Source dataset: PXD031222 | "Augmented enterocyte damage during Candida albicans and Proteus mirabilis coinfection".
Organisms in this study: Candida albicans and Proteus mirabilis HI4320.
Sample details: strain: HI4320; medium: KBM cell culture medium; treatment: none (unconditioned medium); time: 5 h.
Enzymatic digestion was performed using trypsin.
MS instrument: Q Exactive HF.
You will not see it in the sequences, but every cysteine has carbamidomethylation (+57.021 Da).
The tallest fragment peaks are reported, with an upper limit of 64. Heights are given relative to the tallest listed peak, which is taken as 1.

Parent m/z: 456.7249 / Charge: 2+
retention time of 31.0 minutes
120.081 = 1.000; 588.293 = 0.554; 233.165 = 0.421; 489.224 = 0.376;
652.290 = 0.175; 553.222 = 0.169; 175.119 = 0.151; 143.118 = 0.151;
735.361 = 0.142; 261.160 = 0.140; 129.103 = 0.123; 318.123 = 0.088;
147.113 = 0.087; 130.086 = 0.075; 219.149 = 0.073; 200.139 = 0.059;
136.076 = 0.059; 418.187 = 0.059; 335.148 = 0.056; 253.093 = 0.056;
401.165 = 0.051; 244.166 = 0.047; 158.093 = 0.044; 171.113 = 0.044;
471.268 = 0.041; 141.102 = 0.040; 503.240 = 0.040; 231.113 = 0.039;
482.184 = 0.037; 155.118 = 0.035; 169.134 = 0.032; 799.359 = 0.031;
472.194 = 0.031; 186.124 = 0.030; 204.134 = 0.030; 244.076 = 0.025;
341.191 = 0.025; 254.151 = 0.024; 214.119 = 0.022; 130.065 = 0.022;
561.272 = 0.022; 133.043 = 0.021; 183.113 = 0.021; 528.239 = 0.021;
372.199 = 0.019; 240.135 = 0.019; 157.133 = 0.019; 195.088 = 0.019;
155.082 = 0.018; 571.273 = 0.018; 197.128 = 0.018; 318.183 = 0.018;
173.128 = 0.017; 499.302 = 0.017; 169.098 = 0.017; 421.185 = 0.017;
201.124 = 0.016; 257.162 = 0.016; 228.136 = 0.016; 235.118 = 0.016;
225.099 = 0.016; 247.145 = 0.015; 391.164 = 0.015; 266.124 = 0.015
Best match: LFVAM[Oxidation]CR (very strong, 99%)
Mods: oxidation on M5
Chemical formula: C39H65N11O10S2
Cleavages seen: 6 of 6
From protein: Macrodomain Ori protein (PMI3296, B4F1T7)
Protein positions: 59-65
Species: Proteus mirabilis
Measured neutral mass: 911.435 Da
Residues the ladder does not order: none
Fragment assignments:
120.081 = 1.000 [imm. F]; 588.293 = 0.554 [y5-CH4SO]; 233.165 = 0.421 [a2]; 489.224 = 0.376 [y4-CH4SO];
652.290 = 0.175 [y5]; 553.222 = 0.169 [y4]; 175.119 = 0.151 [y1]; 143.118 = 0.151 [int. VA-CO];
735.361 = 0.142 [y6-CH4SO]; 261.160 = 0.140 [b2]; 129.103 = 0.123 [unassigned]; 318.123 = 0.088 [y2-NH3];
147.113 = 0.087 [unassigned]; 130.086 = 0.075 [unassigned]; 219.149 = 0.073 [int. FV-CO]; 200.139 = 0.059 [unassigned];
136.076 = 0.059 [unassigned]; 418.187 = 0.059 [y3-CH4SO]; 335.148 = 0.056 [y2]; 253.093 = 0.056 [unassigned];
401.165 = 0.051 [unassigned]; 244.166 = 0.047 [unassigned]; 158.093 = 0.044 [y1-NH3]; 171.113 = 0.044 [int. VA];
471.268 = 0.041 [unassigned]; 141.102 = 0.040 [unassigned]; 503.240 = 0.040 [unassigned]; 231.113 = 0.039 [unassigned];
482.184 = 0.037 [y3]; 155.118 = 0.035 [unassigned]; 169.134 = 0.032 [unassigned]; 799.359 = 0.031 [y6];
472.194 = 0.031 [unassigned]; 186.124 = 0.030 [unassigned]; 204.134 = 0.030 [unassigned]; 244.076 = 0.025 [unassigned];
341.191 = 0.025 [unassigned]; 254.151 = 0.024 [unassigned]; 214.119 = 0.022 [unassigned]; 130.065 = 0.022 [unassigned];
561.272 = 0.022 [unassigned]; 133.043 = 0.021 [imm. C(cam)]; 183.113 = 0.021 [unassigned]; 528.239 = 0.021 [unassigned];
372.199 = 0.019 [unassigned]; 240.135 = 0.019 [unassigned]; 157.133 = 0.019 [unassigned]; 195.088 = 0.019 [unassigned];
155.082 = 0.018 [unassigned]; 571.273 = 0.018 [unassigned]; 197.128 = 0.018 [unassigned]; 318.183 = 0.018 [int. FVA];
173.128 = 0.017 [unassigned]; 499.302 = 0.017 [unassigned]; 169.098 = 0.017 [unassigned]; 421.185 = 0.017 [unassigned];
201.124 = 0.016 [unassigned]; 257.162 = 0.016 [unassigned]; 228.136 = 0.016 [unassigned]; 235.118 = 0.016 [unassigned];
225.099 = 0.016 [unassigned]; 247.145 = 0.015 [int. FV]; 391.164 = 0.015 [unassigned]; 266.124 = 0.015 [unassigned]